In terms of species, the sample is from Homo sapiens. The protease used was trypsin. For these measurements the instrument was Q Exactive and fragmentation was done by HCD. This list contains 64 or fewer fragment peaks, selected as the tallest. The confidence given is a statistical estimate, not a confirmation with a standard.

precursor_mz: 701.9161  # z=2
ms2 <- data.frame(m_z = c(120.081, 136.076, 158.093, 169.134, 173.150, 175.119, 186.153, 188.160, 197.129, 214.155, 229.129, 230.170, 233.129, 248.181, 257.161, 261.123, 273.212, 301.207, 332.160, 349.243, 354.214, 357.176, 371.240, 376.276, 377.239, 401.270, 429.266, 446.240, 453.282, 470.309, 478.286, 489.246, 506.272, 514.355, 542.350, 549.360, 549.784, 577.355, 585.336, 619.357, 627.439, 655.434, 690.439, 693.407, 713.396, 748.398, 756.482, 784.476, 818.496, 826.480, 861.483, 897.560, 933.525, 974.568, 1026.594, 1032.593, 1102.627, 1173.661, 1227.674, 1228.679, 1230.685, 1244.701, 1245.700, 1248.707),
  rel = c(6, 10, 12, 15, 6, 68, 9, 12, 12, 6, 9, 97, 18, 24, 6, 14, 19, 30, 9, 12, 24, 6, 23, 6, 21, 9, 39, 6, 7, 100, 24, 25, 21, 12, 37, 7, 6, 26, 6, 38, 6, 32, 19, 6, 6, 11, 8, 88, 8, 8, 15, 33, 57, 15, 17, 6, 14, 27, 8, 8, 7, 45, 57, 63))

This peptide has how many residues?
It has 10 residues.

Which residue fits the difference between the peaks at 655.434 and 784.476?
The gap amounts to 129.042; the matching residue is glutamate (E) at residue mass 129.043.

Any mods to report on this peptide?
Yes, the peptide bears a TMT 6/10/11-plex tag on the N-terminus.

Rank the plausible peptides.
[TMT6plex]-AQLLELPYAR
How sure: 99%
Next best: nothing close

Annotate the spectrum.
136.076 = imm Y | 158.093 = y1-NH3 | 175.119 = y1 | 229.129 = y2-NH3 | 230.170 = tag ion | 273.212 = a1 | 301.207 = b1 | 332.160 = int PYA | 401.270 = a2 | 429.266 = b2 | 489.246 = y4-NH3 | 506.272 = y4 | 514.355 = a3 | 542.350 = b3 | 619.357 = y5 | 627.439 = a4 | 655.434 = b4 | 693.407 = parent-NH3 2+ | 748.398 = y6 | 756.482 = a5 | 784.476 = b5 | 861.483 = y7 | 897.560 = b6 | 974.568 = y8 | 1102.627 = y9

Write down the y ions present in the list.
y1, y4, y5, y6, y7, y8 and y9.